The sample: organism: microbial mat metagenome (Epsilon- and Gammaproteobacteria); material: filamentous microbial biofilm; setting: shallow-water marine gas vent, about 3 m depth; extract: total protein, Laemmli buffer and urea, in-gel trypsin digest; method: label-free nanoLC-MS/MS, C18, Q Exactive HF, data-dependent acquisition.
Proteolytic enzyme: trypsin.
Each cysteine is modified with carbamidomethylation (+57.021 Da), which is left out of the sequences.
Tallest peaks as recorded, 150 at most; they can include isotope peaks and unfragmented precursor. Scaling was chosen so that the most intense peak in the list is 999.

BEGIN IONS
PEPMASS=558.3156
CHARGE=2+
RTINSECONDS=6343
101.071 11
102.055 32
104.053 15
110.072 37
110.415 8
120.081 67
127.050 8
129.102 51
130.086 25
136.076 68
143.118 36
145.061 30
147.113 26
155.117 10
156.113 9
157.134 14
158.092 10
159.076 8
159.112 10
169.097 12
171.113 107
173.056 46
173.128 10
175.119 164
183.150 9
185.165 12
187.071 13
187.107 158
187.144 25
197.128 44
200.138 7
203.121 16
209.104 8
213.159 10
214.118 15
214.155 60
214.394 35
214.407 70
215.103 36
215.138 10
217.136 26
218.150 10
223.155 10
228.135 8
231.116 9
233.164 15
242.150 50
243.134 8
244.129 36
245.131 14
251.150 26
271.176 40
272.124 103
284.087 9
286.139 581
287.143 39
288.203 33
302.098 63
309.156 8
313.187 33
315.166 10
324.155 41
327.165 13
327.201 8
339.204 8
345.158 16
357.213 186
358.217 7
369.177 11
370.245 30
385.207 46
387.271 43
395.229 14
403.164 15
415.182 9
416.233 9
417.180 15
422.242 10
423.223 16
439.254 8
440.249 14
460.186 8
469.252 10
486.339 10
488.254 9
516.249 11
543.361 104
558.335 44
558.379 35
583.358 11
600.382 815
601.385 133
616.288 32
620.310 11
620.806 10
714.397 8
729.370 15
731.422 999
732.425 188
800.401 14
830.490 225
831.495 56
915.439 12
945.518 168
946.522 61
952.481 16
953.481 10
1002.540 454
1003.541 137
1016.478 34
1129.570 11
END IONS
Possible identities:
#1 LGDVMGGVVIR (prob. 0.99)
Elemental formula: C48H86N14O14S; Monoisotopic mass: 1114.6169 Da; Error: -0.2 ppm; Bond coverage: 10 of 10; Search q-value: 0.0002
Fragment matches: imm M (104.053), a(2)+ (143.118), GD-CO internal (145.061), y(1)-NH3+ (158.092), b(2)+ (171.113), GD internal (173.056), y(1)+ (175.119), VI-CO internal (185.165), DV-CO internal (187.107), VM-CO internal (203.121), VI internal (213.159), GGV internal (214.118), DV internal (215.103), VM internal (231.116), y(2)-NH3+ (271.176), GDV internal (272.124), b(3)+ (286.139), b(3)+ isotope (287.143), y(2)+ (288.203), GGVV internal (313.187), VMGG internal (345.158), a(4)+ (357.213), a(4)+ isotope (358.217), y(3)-NH3+ (370.245), b(4)+ (385.207), y(3)+ (387.271), GDVM internal (403.164), y(4)+ (486.339), a(5)+ (488.254), b(5)+ (516.249), y(5)+ (543.361), y(6)-NH3+ (583.358), y(6)+ (600.382), y(6)+ isotope (601.385), y(7)-NH3+ (714.397), y(7)+ (731.422), y(7)+ isotope (732.425), y(8)+ (830.490), y(8)+ isotope (831.495), y(9)+ (945.518), y(9)+ isotope (946.522), y(10)+ (1002.540), y(10)+ isotope (1003.541)